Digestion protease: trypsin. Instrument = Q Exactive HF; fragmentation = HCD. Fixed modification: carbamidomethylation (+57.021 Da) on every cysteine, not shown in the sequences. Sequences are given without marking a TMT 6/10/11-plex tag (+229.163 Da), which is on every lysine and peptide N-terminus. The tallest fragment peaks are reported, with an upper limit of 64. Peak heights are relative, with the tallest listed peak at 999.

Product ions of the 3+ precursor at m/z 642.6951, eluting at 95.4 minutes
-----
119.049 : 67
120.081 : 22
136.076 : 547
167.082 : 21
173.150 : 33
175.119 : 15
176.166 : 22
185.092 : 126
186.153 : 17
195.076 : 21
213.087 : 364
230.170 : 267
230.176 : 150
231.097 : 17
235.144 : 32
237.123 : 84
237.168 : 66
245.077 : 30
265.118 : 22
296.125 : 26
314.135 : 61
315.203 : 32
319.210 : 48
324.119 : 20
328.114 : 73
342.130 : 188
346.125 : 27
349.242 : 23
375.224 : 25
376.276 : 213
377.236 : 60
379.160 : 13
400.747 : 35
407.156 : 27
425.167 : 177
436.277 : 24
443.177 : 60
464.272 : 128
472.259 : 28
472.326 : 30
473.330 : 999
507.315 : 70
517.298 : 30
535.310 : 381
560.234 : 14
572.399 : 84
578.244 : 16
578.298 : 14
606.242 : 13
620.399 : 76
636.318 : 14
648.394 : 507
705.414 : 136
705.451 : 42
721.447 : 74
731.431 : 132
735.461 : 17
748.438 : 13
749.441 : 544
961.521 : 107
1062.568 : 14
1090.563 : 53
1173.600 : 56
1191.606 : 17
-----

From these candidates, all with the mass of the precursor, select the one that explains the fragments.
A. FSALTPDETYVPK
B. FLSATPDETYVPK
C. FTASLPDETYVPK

FSALTPDETYVPK, option A.

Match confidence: 99%
Marked peaks:
120.08 → F immonium
136.08 → Y immonium
185.09 → int PD-CO
213.09 → int PD
230.17 → tag ion
231.10 → int ET
237.12 → int TY-CO
237.17 → y(2)^2+
245.08 → int DE
265.12 → int TY
296.13 → int TPD-H2O
314.14 → int TPD
324.12 → int PDE-H2O
328.11 → int DET-H2O
342.13 → int PDE
346.13 → int DET
349.24 → a(1)
376.28 → y(1)
377.24 → b(1)
436.28 → a(2)
443.18 → int TPDE
464.27 → b(2)
473.33 → y(2)
507.32 → a(3)
517.30 → b(3)-H2O
535.31 → b(3)
572.40 → y(3)
606.24 → int PDETY
620.40 → a(4)
648.39 → b(4)
721.45 → a(5)
731.43 → b(5)-H2O
735.46 → y(4)
749.44 → b(5)
961.52 → b(7)
1062.57 → y(7)-H2O
1090.56 → b(8)
1173.60 → b(9)-H2O
1191.61 → b(9)